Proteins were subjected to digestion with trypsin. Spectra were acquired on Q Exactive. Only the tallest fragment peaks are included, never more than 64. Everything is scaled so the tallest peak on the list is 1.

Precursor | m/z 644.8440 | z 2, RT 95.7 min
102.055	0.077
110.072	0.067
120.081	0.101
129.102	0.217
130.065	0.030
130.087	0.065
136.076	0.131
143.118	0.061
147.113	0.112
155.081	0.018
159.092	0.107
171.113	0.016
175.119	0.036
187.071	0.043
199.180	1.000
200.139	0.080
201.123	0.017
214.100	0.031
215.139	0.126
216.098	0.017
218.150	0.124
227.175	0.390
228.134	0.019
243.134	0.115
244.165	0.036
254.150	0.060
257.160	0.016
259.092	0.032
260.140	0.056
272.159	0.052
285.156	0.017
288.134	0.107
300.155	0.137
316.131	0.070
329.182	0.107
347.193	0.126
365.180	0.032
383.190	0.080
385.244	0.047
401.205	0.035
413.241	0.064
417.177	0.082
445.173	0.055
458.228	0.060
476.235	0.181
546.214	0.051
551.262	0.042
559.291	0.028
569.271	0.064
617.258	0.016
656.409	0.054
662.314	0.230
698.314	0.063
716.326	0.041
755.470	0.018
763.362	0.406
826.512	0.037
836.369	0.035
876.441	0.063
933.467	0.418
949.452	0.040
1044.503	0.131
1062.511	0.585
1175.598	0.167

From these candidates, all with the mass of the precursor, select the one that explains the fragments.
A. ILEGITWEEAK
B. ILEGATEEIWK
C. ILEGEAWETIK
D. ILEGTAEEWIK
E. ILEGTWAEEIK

Select A (ILEGITWEEAK). A count of matched b and y ions gives 12 for A, 7 for B, 7 for C, 7 for D and 7 for E.

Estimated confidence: 0.99
Ion assignments: 102.055 immonium E; 129.102 y1-18; 130.087 y1-17; 143.118 int GI-28; 147.113 y1; 159.092 immonium W; 171.113 int GI; 187.071 int EG; 199.180 a2; 200.139 y2-18; 201.123 y2-17; 215.139 int IT; 218.150 y2; 227.175 b2; 243.134 int LE; 254.150 int GIT-18; 259.092 int EE; 260.140 int TW-28; 272.159 int GIT; 288.134 int TW; 300.155 int LEG; 316.131 int WE; 329.182 y3-18; 347.193 y3; 385.244 a4; 401.205 int EGIT; 413.241 b4; 417.177 int TWE; 445.173 int WEE; 458.228 y4-18; 476.235 y4; 662.314 y5; 763.362 y6; 876.441 y7; 933.467 y8; 1044.503 y9-18; 1062.511 y9; 1175.598 y10